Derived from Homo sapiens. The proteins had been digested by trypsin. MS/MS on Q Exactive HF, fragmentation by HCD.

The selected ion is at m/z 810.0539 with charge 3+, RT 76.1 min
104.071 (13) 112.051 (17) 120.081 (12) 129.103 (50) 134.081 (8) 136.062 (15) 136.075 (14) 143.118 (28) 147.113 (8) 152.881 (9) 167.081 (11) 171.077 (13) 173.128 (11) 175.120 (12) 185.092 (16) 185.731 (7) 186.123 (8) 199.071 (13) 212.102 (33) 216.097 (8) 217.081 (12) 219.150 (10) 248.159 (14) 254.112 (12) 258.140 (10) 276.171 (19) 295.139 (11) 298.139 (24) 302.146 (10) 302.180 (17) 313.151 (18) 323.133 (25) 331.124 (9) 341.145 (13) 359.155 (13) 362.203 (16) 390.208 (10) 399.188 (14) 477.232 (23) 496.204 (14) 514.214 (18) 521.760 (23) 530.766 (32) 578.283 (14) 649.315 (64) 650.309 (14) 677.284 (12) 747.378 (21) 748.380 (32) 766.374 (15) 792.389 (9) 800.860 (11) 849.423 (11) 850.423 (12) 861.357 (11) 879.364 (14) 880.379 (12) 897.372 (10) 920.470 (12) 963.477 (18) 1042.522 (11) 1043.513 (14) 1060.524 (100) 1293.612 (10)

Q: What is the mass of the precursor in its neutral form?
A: Computed: 2427.140 Da. Method: (m/z − 1.00728) × 3.

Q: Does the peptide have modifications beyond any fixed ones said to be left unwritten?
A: Yes, deamidation on N20.

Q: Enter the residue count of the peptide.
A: Number of residues: 23.

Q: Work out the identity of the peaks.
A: [(147.113, "y1"), (248.159, "y2"), (362.203, "y3"), (477.232, "y4"), (578.283, "y5"), (649.315, "y6"), (748.380, "y7"), (849.423, "y8"), (963.477, "y9"), (1060.524, "y10"), (530.766, "y10^2"), (766.374, "y15^2"), (217.081, "b2"), (897.372, "b8"), (129.103, "y1-H2O"), (1042.522, "y10-H2O"), (1043.513, "y10-NH3"), (521.760, "y10-H2O^2"), (199.071, "b2-H2O"), (298.139, "b3-H2O"), (399.188, "b4-H2O"), (514.214, "b5-H2O"), (677.284, "b6-H2O"), (879.364, "b8-H2O"), (167.081, "int PS-H2O"), (185.092, "int PS"), (212.102, "int PN"), (216.097, "int NT"), (295.139, "int PNT-H2O"), (313.151, "int PNT"), (331.124, "int TN[+0.9840]N"), (359.155, "int PSSS"), (136.075, "Y immonium"), (850.423, "y8 iso1")]

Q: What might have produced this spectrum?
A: ESVTDYTTPSSSLPNTVATN[+0.9840]NTK - 90%; or ESVTDYTTPSSSLPNTVATNN[+0.9840]TK - 5%
Same sequence; the site is what is uncertain.

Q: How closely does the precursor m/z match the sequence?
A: From the calculated m/z, 810.0502, an error of +4.5 ppm follows.

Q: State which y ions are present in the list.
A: y1, y2, y3, y4, y5, y6, y7, y8, y9, y10 and y15.